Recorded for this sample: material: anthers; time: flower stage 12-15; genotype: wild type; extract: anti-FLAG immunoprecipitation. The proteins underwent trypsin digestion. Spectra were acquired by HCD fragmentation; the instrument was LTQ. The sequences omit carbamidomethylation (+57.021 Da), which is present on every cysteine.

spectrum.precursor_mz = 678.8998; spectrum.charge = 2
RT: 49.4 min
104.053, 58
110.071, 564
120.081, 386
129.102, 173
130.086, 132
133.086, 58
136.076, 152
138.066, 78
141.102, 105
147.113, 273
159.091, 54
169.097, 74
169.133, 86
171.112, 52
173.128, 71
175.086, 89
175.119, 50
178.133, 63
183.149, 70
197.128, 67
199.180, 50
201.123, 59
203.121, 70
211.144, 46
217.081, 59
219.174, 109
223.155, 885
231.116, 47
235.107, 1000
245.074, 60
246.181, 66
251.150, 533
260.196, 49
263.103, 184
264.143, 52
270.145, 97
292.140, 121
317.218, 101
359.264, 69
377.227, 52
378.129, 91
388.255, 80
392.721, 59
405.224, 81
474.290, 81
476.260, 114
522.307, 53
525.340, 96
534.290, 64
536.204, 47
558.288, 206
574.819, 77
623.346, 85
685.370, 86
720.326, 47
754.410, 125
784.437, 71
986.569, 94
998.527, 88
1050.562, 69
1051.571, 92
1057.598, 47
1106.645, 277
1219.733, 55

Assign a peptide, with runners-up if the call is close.
HISALYVVDLVK, probability 0.99

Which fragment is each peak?
- 110.071: immonium H
- 129.102: y1-H2O
- 130.086: y1-NH3
- 136.076: immonium Y
- 147.113: y1
- 173.128: internal IS-CO
- 201.123: internal IS
- 223.155: a2
- 246.181: y2
- 251.150: b2
- 359.264: y3
- 392.721: b7++
- 474.290: y4
- 522.307: b5
- 685.370: b6
- 784.437: b7
- 998.527: b9
- 1106.645: y10
- 1219.733: y11